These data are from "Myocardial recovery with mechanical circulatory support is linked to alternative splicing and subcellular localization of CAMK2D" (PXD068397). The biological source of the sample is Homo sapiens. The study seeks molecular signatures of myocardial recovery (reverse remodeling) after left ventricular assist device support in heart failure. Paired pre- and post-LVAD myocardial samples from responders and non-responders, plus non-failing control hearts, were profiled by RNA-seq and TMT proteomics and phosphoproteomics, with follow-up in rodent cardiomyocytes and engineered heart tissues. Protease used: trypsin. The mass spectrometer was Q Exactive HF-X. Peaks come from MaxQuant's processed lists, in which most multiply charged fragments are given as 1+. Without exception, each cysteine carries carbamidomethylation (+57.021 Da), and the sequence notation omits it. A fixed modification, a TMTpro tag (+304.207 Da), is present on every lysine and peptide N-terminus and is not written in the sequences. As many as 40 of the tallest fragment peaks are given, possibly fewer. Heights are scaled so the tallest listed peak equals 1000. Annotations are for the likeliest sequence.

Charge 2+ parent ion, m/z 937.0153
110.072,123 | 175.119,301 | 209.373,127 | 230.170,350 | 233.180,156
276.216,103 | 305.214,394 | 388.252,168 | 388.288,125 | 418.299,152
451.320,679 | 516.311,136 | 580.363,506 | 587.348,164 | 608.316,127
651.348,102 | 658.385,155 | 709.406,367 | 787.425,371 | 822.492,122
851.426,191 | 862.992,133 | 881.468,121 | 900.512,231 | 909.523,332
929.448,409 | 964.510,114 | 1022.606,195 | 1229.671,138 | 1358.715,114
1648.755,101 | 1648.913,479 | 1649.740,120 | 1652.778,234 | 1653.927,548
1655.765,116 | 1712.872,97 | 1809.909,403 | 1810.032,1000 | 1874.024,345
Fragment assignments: 451.320 y1+ +K, 580.363 y2+ +E, 709.406 y3+ +E, 822.492 y4+ +L, 909.523 y5+ +S, 1022.606 y6+ +I, 651.348 b3+ +M(+15.99)QA, 851.426 b5+ +AE, 964.510 b6+ +I, 516.311 b2-CH4SO+, 587.348 b3-CH4SO+, 658.385 b4-CH4SO+, 787.425 b5-CH4SO+, 900.512 b6-CH4SO+, 1229.671 b9-CH4SO+, 1358.715 b10-CH4SO+, 305.214 tag ion
Call: M(+15.99)QAAEISLEEK
Probability: 0.99
Close rivals: -
PTMs: oxidation on M1 | Chemical formula: C68[13C]14H139N15[15N]4O27S | Calculated monoisotopic mass: 1872.0160 Da | Mass error: +0.0 ppm | Matched intensity: 42% | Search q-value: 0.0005 | Species: Homo sapiens | Precursor neutral mass: 1872.016 Da | Residues whose order the peaks leave open: M1-A3, A4-E5